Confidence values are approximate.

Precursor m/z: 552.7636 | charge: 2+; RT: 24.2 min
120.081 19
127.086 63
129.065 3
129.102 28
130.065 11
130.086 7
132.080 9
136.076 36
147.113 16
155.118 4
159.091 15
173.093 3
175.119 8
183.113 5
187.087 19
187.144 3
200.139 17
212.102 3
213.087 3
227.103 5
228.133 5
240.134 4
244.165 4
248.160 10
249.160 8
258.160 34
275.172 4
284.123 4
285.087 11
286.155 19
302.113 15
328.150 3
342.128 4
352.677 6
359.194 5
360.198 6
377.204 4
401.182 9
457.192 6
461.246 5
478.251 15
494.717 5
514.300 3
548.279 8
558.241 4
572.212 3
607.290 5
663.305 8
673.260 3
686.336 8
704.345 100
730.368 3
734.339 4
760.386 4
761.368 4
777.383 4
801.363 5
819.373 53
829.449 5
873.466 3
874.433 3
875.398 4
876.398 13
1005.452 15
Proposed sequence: VWDPETETK - 99%
Modified residues: none | Elemental formula: C49H73N11O18 | Precursor error: -0.8 ppm | Explained intensity: 55% | Backbone bonds with an ion: 8 of 8 | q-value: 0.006 | Neutral mass: 1103.513 Da
Annotation: 704.345 is y6, 819.373 is y7, 258.160 is a2, 129.102 is y1-18, 286.155 is b2, 147.113 is y1, 1005.452 is y8, 478.251 is y4, 159.091 is imm W, 302.113 is int WD, 248.160 is y2, 401.182 is b3, 686.336 is y6-18, 130.086 is y1-17, 457.192 is int PETE, 352.677 is y6(2+), 227.103 is int PE, 801.363 is y7-18, 607.290 is y5, 359.194 is y3-18, 494.717 is y8-17(2+), 377.204 is y3, 342.128 is int DPE, 558.241 is int PETET, 328.150 is int PET, 213.087 is int DP

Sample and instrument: The protein sample was treated with trypsin for digestion. The fragmentation method was HCD, and the measurements were made on Q Exactive HF.